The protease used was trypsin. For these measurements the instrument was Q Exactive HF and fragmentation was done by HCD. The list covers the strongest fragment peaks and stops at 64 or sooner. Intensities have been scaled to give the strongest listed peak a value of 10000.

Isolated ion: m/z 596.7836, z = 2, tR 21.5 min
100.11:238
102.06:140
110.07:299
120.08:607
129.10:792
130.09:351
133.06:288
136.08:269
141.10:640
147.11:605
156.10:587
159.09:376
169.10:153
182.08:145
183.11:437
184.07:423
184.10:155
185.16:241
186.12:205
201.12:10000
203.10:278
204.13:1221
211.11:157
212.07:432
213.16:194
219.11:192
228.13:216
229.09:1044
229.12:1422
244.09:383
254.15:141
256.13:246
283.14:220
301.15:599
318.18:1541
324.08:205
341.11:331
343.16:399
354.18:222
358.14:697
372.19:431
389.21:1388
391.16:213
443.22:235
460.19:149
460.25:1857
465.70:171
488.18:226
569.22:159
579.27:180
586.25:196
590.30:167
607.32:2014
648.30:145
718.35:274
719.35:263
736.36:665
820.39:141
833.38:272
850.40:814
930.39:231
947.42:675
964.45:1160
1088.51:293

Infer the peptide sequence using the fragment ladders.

Neutral precursor mass: 1191.553 Da, from m/z 596.7836 at charge 2+.

y series | from C-terminus | start H2O + H+ (19.018):
y1 147.11: +128.09 = K
y2 204.13: +57.02 = G
y3 318.18: +114.05 = N
y4 389.21: +71.03 = A
y5 460.25: +71.04 = A
y6 607.32: +147.07 = F
y7 736.36: +129.04 = E
y8 850.40: +114.04 = N
y9 964.45: +114.05 = N
From the end of the y ladder to the whole peptide (MH+): 228.11 = possibly D + L/I, or E + V, or M + P

b ions: N-terminus first, starting mass one proton (1.007):
b2 229.12: +228.11 = possibly D + L/I, or E + V, or M + P
b3 343.16: +114.04 = N
b5 586.25: +243.09 = possibly D + Q, or E + N, or G + W

What the steps support is [228.11]NNEFAANGK; they leave the rest open.

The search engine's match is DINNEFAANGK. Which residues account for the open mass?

228.11: DI, 228.111 by calculation
Whole peptide: calculated 1191.552 Da, measured 1191.553.

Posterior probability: 99%
Marked peaks: 102.06: immonium E, 120.08: immonium F, 129.10: y1-18, 130.09: y1-17, 147.11: y1, 186.12: y2-18, 201.12: a2, 204.13: y2, 211.11: b2-18, 219.11: int FA, 228.13: int IN, 229.09: int NN, 229.12: b2, 244.09: int NE, 301.15: y3-17, 318.18: y3, 343.16: b3, 358.14: int NNE, 372.19: y4-17, 389.21: y4, 391.16: int NEF, 443.22: y5-17, 460.25: y5, 569.22: b5-17, 586.25: b5, 590.30: y6-17, 607.32: y6, 718.35: y7-18, 736.36: y7, 833.38: y8-17, 850.40: y8, 947.42: y9-17, 964.45: y9